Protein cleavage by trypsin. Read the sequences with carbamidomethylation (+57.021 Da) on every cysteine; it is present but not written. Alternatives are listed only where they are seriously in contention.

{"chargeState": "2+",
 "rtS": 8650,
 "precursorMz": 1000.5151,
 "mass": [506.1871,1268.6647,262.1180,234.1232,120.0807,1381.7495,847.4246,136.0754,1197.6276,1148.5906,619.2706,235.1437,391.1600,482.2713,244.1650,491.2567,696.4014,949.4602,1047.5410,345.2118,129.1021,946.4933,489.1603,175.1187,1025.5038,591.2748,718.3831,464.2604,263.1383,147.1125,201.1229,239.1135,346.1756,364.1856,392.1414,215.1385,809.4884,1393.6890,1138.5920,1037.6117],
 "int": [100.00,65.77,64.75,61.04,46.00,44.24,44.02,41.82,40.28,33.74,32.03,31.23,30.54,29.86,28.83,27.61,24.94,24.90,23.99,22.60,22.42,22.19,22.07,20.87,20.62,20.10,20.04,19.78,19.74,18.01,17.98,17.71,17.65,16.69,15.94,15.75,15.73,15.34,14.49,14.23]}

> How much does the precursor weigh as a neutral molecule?
Taking the proton mass 1.00728 off the m/z and then multiplying by 2 gives 1999.016 Da.

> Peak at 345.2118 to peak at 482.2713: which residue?
The match is histidine (H): gap 137.0595, residue mass 137.0589.

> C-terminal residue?
Lysine (K)

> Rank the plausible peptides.
#1 NFEDILACDIITIHTPK 99%

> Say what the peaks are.
ion	m/z
b4	506.1871
y11	1268.6647
b2	262.1180
a2	234.1232
imm(F)	120.0807
y12	1381.7495
y10	1197.6276
b5	619.2706
b3	391.1600
y4	482.2713
y2	244.1650
y6	696.4014
y3	345.2118
y1-H2O	129.1021
b4-NH3	489.1603
a5	591.2748
y4-H2O	464.2604
y1	147.1125
HT internal	239.1135
FED internal	392.1414
IT internal	215.1385
y7	809.4884

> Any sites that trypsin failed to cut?
No missed sites.

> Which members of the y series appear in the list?
y1, y2, y3, y4, y6, y7, y10, y11 and y12.

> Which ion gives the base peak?
The signal at m/z 506.1871 corresponds to b4, namely the first 4 residues (NFED), charge 1+.

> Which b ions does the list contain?
b2, b3, b4 and b5.